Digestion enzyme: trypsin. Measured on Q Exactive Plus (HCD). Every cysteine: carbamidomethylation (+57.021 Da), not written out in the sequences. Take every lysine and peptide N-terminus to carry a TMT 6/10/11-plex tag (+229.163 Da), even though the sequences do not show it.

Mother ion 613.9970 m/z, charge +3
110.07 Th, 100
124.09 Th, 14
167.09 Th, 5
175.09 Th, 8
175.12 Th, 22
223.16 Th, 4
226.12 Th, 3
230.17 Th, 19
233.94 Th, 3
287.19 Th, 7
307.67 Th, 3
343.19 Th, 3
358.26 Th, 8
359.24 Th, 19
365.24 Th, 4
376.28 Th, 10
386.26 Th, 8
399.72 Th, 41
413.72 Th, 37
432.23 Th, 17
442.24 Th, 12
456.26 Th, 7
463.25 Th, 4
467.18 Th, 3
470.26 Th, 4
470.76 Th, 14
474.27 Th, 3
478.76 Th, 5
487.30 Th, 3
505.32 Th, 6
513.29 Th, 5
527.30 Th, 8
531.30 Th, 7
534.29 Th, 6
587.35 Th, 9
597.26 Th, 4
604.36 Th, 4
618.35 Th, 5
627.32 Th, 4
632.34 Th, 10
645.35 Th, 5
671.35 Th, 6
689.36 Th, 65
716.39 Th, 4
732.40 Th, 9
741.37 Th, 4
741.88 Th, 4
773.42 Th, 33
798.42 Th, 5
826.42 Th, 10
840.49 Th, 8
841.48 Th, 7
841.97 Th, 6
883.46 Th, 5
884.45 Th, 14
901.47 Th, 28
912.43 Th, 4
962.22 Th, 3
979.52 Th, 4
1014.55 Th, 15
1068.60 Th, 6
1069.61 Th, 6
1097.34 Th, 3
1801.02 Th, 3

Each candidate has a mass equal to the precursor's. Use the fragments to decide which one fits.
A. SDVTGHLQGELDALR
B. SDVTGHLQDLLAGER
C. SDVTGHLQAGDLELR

Final answer: A, SDVTGHLQGELDALR.

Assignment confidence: 0.99
Assignments: H immonium (110.07), b5 (689.36), b6^2 (413.72), y7 (773.42), y8 (901.47), y1 (175.12), cleaved tag (230.17), y3 (359.24), b2 (432.23), y9 (1014.55), y8-NH3 (884.45), y8-H2O^2 (442.24), b4 (632.34), b6 (826.42), y5 (587.35), y4-H2O (456.26), b3 (531.30), b8^2 (534.29), b5-H2O (671.35), y8-H2O (883.46), b3-H2O (513.29), b10^2 (627.32), b12^2 (741.37), y6 (716.39), b7^2 (470.26), y4 (474.27)